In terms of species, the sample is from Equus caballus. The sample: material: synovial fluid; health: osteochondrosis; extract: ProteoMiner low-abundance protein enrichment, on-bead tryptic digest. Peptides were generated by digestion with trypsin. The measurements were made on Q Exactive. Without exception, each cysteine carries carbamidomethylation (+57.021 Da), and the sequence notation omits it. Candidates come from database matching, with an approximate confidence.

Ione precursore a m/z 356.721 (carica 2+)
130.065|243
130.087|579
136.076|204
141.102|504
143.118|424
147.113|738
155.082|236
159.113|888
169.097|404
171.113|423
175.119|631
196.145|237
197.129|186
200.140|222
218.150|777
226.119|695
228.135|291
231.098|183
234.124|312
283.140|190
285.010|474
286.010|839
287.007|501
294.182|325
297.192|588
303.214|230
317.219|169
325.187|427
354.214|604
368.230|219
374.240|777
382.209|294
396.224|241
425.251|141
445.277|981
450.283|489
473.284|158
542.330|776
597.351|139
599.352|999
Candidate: LGPAGVAK
Probability correct: 99%
Modifications: none
Monoisotopic mass: 711.4279 Da
Explained intensity: 50%
Backbone bonds with an ion: 7 of 7
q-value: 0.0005
From protein: Coagulation factor XII (F12, F7DGR1)
Location: 153-160
Precursor neutral mass: 711.427 Da
Stretches of unproven order: none
Marked peaks:
130.087,y1-NH3
143.118,a2
147.113,y1
171.113,b2
200.140,y2-H2O
218.150,y2
226.119,internal GPA
228.135,internal AGV
283.140,internal GPAG
317.219,y3
325.187,internal PAGV
368.230,a5
374.240,y4
396.224,b5
445.277,y5
542.330,y6
599.352,y7